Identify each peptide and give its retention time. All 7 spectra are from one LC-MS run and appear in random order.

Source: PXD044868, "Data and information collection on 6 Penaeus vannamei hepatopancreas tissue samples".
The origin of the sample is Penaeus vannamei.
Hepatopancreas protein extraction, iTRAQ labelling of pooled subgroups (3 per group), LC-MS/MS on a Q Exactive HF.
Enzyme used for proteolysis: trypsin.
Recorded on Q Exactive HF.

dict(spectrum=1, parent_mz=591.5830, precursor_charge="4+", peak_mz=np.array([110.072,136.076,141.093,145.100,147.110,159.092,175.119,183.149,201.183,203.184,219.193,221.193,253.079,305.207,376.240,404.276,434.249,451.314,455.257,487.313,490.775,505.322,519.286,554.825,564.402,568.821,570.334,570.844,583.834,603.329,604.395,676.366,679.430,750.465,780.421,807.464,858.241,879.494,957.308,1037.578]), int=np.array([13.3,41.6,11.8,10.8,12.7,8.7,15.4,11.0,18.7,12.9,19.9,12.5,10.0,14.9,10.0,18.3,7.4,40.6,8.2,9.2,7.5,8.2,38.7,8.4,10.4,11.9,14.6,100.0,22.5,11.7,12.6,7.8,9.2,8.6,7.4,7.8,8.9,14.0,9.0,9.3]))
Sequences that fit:
1. (itraq8)-HQPELAGVSQVYADLK(itraq8), 99%
Peak identities:
y1: 451.31
y2: 564.40
y3: 679.43
y4: 750.47
b2: 570.33
b5^2: 455.26
b6^2: 490.78
b7^2: 519.29
b8^2: 568.82
b10^2: 676.37
b9-H2O^2: 603.33
imm. H: 110.07
imm. Y: 136.08
Recorded at 44.0 min

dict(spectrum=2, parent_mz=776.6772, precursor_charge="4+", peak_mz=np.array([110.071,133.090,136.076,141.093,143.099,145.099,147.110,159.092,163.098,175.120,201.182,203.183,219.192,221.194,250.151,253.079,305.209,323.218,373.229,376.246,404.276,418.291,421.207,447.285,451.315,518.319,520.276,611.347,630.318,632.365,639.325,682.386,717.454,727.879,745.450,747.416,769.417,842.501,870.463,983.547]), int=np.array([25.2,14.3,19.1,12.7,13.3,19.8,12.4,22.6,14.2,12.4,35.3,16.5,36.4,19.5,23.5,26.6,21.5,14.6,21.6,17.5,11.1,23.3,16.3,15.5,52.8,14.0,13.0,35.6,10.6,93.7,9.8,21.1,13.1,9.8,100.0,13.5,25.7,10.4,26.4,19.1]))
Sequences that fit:
1. (itraq8)-AAANLPPPEVVQITDNSVLTSAC(cam)K(itraq8), 99%
Peak identities:
y1: 451.32
y2: 611.35
y3: 682.39
y4: 769.42
y5: 870.46
y6: 983.55
b1: 376.25
b2: 447.29
b3: 518.32
b4: 632.37
b5: 745.45
b6: 842.50
a5: 717.45
int(PPPE): 421.21
int(PPPEV): 520.28
Recorded at 48.8 min

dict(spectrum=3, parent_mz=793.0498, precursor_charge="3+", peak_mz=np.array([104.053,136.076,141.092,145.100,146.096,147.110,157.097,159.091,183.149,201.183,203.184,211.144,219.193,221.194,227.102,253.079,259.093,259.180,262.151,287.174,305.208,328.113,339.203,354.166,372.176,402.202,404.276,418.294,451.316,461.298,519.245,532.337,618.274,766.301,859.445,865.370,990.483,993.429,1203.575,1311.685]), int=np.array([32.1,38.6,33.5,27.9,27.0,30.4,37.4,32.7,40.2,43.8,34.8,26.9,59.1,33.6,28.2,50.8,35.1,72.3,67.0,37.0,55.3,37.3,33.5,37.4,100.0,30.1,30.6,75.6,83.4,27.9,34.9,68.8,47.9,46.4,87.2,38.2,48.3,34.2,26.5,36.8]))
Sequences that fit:
1. (itraq8)-LNPDDMPSPLQVMEEDSR, 99%
Peak identities:
y2: 262.15
y6: 766.30
y7: 865.37
y8: 993.43
y10: 1203.58
b1: 418.29
b2: 532.34
b5: 859.45
b6: 990.48
int(PDD): 328.11
int(PLQ): 339.20
imm. M: 104.05
Recorded at 54.0 min

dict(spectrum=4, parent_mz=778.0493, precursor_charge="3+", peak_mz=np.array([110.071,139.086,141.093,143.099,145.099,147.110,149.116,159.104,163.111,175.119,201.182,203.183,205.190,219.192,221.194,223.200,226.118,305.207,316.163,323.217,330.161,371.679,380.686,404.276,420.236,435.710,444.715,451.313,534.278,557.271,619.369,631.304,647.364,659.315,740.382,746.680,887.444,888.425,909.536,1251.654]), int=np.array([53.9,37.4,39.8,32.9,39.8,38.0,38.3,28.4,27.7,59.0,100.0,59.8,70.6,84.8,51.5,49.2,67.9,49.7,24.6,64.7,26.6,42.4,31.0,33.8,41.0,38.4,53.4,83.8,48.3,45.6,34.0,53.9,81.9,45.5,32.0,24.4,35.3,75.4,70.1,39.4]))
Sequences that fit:
1. (itraq8)-C(cam)GHTQPQFGQFC(cam)EK(itraq8), 99%
Peak identities:
y1: 451.31
y3: 740.38
y4: 887.44
b3: 659.32
b3^2: 330.16
b4^2: 380.69
b5: 888.43
b5^2: 444.72
b7^2: 557.27
b4-H2O^2: 371.68
b5-H2O^2: 435.71
imm. H: 110.07
tag ion: 305.21
Recorded at 30.8 min

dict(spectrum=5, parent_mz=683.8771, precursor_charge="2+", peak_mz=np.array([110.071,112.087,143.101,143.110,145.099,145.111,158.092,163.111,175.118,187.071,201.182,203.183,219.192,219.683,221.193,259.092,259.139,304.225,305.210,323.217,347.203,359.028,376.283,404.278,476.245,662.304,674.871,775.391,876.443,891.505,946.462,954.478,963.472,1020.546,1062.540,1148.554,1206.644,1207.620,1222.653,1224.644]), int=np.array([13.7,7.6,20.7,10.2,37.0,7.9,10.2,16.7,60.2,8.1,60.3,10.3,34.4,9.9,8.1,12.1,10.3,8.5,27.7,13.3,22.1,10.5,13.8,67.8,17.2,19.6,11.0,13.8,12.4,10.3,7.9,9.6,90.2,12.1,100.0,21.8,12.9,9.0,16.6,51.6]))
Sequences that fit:
1. (itraq8)-VSTLGEEATR, 99%
Peak identities:
y1: 175.12
y3: 347.20
y4: 476.25
y6: 662.30
y7: 775.39
y8: 876.44
y9: 963.47
b1: 404.28
b6: 891.51
b7: 1020.55
y1-NH3: 158.09
y2-NH3: 259.14
a1: 376.28
p-H2O^2: 674.87
int(GE): 187.07
int(EE): 259.09
imm. R-NH3: 112.09
tag ion: 305.21
Recorded at 30.3 min

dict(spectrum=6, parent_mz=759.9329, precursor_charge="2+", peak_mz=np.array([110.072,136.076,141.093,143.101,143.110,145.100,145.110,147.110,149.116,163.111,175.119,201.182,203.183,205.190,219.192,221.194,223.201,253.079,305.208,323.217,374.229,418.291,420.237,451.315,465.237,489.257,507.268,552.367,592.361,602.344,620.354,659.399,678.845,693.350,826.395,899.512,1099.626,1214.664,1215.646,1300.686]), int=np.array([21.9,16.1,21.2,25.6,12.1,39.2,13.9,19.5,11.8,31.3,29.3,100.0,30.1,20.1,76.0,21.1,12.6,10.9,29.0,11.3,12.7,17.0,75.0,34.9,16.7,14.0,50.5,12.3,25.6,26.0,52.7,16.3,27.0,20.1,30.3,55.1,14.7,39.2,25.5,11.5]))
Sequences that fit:
1. (itraq8)-DSLPSYTK(itraq8), 99%
Peak identities:
y1: 451.32
y2: 552.37
y5: 899.51
y7: 1099.63
b1: 420.24
b2: 507.27
b3: 620.35
b2-H2O: 489.26
b3-H2O: 602.34
a3: 592.36
imm. Y: 136.08
Recorded at 28.4 min

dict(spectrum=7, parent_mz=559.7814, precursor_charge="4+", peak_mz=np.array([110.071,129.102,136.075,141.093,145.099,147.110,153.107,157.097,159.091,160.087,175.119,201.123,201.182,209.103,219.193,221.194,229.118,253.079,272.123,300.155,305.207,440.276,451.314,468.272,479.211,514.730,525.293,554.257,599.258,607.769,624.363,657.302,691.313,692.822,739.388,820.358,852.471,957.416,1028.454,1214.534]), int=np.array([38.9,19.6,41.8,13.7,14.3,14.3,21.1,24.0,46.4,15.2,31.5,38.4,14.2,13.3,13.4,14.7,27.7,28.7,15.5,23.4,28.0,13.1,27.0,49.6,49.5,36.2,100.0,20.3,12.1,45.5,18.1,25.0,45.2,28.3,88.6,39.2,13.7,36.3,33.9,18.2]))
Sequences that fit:
1. (itraq8)-YGVDLAVWAHEHSYER, 99%
Peak identities:
y1: 175.12
y4: 554.26
y5: 691.31
y6: 820.36
y7: 957.42
y7^2: 479.21
y8: 1028.45
y8^2: 514.73
y9: 1214.53
y9^2: 607.77
y10^2: 657.30
y11^2: 692.82
b1: 468.27
b2: 525.29
b3: 624.36
b4: 739.39
b5: 852.47
y9-NH3^2: 599.26
a1: 440.28
int(GV-CO): 129.10
int(GV): 157.10
int(DL-CO): 201.12
int(AH): 209.10
int(DL): 229.12
int(GVD): 272.12
int(DLA): 300.16
imm. H: 110.07
imm. Y: 136.08
imm. W: 159.09
Recorded at 43.2 min